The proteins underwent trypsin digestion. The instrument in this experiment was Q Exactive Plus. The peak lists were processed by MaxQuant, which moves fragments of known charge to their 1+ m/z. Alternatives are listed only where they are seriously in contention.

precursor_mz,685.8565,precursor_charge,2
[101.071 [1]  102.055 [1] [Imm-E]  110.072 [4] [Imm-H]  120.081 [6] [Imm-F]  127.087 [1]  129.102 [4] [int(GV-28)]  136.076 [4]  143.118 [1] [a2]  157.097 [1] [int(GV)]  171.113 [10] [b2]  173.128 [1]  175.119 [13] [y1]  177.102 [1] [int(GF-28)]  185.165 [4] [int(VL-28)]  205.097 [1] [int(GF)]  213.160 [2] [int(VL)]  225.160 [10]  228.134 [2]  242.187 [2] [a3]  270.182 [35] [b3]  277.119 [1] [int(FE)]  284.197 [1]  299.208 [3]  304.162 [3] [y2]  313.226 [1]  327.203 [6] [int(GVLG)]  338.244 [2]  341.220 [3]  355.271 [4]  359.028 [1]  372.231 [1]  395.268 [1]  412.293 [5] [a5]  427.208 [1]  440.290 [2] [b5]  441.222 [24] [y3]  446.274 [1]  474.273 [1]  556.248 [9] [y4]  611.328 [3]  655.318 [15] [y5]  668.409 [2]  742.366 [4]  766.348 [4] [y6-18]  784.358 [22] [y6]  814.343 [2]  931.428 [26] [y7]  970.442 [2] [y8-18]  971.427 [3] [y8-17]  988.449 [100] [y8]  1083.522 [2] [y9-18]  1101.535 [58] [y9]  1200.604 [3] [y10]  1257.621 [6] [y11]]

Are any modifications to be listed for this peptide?
No modifications to list.

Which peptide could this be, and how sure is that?
LGVLGFEVDHER, probability 99%

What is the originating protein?
Acetate kinase (ackA_1, A0A377LW73), residues 120 to 131; number of other genes with the same peptide: 1.

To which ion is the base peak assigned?
m/z 988.449 is due to y8, that is, the last 8 residues (GFEVDHER), charge 1+.

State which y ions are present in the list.
y1, y2, y3, y4, y5, y6, y7, y8, y9, y10 and y11.